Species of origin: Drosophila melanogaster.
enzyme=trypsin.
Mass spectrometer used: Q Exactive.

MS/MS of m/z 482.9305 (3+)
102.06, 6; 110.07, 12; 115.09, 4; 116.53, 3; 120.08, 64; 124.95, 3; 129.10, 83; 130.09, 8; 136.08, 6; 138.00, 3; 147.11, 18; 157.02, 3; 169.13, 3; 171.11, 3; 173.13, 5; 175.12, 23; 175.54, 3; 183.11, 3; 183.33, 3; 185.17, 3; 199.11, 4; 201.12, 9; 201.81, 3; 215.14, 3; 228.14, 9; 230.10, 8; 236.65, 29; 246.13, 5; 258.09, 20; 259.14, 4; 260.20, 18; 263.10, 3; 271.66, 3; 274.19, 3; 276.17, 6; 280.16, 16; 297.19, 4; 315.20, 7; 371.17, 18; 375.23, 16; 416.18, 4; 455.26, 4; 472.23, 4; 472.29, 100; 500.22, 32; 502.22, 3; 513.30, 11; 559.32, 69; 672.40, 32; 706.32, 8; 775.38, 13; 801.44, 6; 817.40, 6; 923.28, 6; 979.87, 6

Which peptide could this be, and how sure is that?
FKPC(+57.02)LEISPTVR
ID confidence: 0.99

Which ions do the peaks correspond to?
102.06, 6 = imm E; 110.07, 12 = unknown; 115.09, 4 = unknown; 116.53, 3 = unknown; 120.08, 64 = imm F; 124.95, 3 = unknown; 129.10, 83 = unknown; 130.09, 8 = unknown; 136.08, 6 = unknown; 138.00, 3 = unknown; 147.11, 18 = unknown; 157.02, 3 = unknown; 169.13, 3 = unknown; 171.11, 3 = internal PT-CO; 173.13, 5 = internal IS-CO; 175.12, 23 = y1; 175.54, 3 = unknown; 183.11, 3 = internal IS-H2O; 183.33, 3 = unknown; 185.17, 3 = unknown; 199.11, 4 = internal PT; 201.12, 9 = internal IS; 201.81, 3 = unknown; 215.14, 3 = unknown; 228.14, 9 = y4-NH3^2; 230.10, 8 = internal PC(+57.02)-CO; 236.65, 29 = y4^2; 246.13, 5 = unknown; 258.09, 20 = internal PC(+57.02); 259.14, 4 = b2-NH3; 260.20, 18 = unknown; 263.10, 3 = unknown; 271.66, 3 = unknown; 274.19, 3 = y2; 276.17, 6 = b2; 280.16, 16 = y5^2; 297.19, 4 = unknown; 315.20, 7 = unknown; 371.17, 18 = internal PC(+57.02)L; 375.23, 16 = y3; 416.18, 4 = unknown; 455.26, 4 = y4-NH3; 472.23, 4 = unknown; 472.29, 100 = y4; 500.22, 32 = internal PC(+57.02)LE; 502.22, 3 = unknown; 513.30, 11 = unknown; 559.32, 69 = y5; 672.40, 32 = y6; 706.32, 8 = unknown; 775.38, 13 = b6; 801.44, 6 = y7; 817.40, 6 = unknown; 923.28, 6 = unknown; 979.87, 6 = unknown

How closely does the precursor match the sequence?
The calculated m/z is 482.9306, so the error is -0.3 ppm.

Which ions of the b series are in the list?
b2 and b6.

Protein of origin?
Dynein heavy chain at 16F (Dhc16F, Q9VWZ3), residues 4015 to 4026.